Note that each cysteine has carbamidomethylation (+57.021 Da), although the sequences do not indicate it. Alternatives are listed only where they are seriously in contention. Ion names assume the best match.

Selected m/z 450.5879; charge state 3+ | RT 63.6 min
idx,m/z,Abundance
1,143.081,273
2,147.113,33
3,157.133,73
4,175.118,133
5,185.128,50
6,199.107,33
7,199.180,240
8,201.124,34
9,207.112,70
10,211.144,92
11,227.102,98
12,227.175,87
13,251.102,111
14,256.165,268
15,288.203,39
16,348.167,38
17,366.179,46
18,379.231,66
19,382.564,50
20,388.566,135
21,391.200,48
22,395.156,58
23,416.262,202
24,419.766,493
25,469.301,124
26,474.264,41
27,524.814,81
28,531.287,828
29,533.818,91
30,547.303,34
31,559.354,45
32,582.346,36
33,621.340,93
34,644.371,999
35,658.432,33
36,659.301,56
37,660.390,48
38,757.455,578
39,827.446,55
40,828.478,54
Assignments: {"y1": 175.118, "y7^2": 419.766, "y8^2": 469.301, "y9^2": 533.818, "y10^2": 582.346, "y10^3": 388.566, "y9-H2O^2": 524.814, "b4-H2O": 395.156, "b10-NH3^2": 531.287}
Best candidate: EGPEVPLSLRPR
Estimated probability: 90%
Modifications: none
Elemental formula: C59H100N18O18
Calculated monoisotopic mass: 1348.7463 Da
Error: -3.3 ppm
Bonds covered: 5 of 11
Measured neutral mass: 1348.742 Da
Order taken from the database: E1-G2, P6-P11
Probable second peptide in the scan: AALLDQIR (2+, m/z 450.27): b2 143.081, b3 256.165, y2 288.203, y3 416.262, y5 644.371, y6 757.455

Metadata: The analysed material came from Cricetulus griseus. The sample: strain: CHO-K1 (monoclonal antibody producing); material: cells; medium: SFM-II; treatment: 37 °C (no shift). Peptides were generated by digestion with trypsin. Instrument = Orbitrap Eclipse; fragmentation = HCD.